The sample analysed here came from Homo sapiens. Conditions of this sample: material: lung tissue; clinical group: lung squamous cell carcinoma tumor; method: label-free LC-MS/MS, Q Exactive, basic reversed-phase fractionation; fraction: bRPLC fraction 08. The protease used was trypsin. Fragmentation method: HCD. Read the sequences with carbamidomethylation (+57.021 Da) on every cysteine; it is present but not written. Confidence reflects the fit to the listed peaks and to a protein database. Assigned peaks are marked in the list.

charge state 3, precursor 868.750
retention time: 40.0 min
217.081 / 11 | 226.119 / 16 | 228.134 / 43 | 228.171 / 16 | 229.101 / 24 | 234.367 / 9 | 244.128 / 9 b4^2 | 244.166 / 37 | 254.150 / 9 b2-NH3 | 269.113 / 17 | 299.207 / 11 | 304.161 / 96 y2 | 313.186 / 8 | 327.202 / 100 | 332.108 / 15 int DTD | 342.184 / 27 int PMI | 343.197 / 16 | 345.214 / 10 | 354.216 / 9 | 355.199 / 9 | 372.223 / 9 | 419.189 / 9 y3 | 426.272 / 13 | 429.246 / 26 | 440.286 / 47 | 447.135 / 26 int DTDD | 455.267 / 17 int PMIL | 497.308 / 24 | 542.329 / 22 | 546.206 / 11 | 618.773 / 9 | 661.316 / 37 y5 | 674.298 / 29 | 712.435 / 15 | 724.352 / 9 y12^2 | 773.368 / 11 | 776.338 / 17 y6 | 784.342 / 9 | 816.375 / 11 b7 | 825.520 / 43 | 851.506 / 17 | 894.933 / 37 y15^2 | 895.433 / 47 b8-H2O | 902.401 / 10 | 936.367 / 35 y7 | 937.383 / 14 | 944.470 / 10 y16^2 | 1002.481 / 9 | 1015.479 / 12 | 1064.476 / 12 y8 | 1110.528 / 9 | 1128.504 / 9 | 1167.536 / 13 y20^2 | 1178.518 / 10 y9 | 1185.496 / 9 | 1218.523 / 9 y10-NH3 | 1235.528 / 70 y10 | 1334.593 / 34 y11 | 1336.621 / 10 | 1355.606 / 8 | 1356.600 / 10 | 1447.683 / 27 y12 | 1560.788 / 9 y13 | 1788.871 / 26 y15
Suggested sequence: [+43.0058]-VKDTDDVPMILVGNKCDLEDER [near certain, 98%]
PTMs: carbamylation on the N-terminus; Chemical formula: C107H178N30O41S2; Cleavages seen: 15 of 21; Precursor neutral mass: 2603.228 Da; Residues the ladder does not order: V1-K2, D3-T4, P8-M9, L18-E19, E21-R22